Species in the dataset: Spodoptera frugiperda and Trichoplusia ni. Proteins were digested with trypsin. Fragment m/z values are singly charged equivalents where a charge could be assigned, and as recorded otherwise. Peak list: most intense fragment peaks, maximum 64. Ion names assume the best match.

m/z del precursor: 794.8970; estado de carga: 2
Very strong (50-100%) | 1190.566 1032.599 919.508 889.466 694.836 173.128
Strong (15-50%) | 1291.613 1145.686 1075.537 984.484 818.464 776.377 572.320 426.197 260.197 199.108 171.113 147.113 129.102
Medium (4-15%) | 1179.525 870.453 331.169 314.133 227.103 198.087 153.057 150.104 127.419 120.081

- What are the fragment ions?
  129.102 y1-H2O, 147.113 y1, 171.113 PT-CO internal, 173.128 a2, 199.108 PT internal, 260.197 y2, 314.133 PTN(+0.98) internal, 694.836 y12^2, 776.377 y7, 889.466 y8, 1075.537 y9, 1190.566 y10, 1291.613 y11

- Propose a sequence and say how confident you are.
  SIPTN(+0.98)WLSDGQEIK
Estimated probability: 0.99
Runners-up: nothing close

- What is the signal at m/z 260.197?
  The signal at m/z 260.197 corresponds to y2, namely the last 2 residues (IK), charge 1+.

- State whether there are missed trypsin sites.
  No site was missed.

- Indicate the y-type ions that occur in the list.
  y1, y2, y7, y8, y9, y10, y11 and y12.